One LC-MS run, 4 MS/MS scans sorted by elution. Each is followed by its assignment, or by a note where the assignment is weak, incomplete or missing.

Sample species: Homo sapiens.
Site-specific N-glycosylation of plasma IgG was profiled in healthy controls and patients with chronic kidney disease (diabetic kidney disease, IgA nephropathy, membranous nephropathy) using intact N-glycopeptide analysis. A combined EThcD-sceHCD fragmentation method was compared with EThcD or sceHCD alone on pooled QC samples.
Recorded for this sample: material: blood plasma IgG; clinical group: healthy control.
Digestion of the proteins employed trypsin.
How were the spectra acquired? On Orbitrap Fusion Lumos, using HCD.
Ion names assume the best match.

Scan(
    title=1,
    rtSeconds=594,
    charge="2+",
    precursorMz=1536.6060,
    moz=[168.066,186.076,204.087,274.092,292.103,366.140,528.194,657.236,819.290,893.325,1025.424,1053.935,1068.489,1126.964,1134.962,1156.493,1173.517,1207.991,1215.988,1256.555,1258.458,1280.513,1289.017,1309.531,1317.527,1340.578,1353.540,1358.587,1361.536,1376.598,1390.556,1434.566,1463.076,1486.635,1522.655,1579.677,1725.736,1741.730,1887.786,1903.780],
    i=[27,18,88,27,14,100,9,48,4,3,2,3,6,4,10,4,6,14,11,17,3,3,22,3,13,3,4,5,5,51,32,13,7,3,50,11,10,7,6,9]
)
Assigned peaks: nothing assigned
Candidate: not identified
Precursor neutral mass: 3071.197 Da

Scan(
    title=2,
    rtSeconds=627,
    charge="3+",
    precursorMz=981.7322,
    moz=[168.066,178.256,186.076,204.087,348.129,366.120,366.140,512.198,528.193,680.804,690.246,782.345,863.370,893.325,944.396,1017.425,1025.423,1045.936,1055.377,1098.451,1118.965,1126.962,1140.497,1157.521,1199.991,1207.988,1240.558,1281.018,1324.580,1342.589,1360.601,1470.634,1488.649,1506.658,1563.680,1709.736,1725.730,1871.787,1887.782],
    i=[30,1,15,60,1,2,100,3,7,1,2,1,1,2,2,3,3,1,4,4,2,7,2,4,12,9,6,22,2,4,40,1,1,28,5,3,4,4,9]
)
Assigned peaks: nothing assigned
Candidate: unassigned
Precursor neutral mass: 2942.175 Da

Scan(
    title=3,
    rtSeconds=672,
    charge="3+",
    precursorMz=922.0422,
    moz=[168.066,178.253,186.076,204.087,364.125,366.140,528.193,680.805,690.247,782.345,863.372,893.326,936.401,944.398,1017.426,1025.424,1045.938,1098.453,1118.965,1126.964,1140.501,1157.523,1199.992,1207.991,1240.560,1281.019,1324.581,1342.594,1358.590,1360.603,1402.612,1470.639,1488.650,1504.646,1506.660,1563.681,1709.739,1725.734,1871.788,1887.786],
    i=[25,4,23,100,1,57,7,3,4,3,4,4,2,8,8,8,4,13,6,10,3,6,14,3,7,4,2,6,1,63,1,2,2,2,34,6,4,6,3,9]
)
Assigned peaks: nothing assigned
Candidate: no reliable match
Precursor neutral mass: 2763.105 Da

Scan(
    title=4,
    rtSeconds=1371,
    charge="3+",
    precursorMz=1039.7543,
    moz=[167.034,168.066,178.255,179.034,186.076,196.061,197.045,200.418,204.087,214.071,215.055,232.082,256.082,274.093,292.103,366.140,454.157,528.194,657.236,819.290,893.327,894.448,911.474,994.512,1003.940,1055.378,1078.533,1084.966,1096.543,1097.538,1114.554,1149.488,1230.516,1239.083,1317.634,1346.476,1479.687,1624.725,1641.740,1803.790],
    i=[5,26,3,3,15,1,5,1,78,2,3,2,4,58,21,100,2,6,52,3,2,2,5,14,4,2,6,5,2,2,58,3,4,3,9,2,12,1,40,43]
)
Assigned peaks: nothing assigned
Candidate: unknown
Precursor neutral mass: 3116.241 Da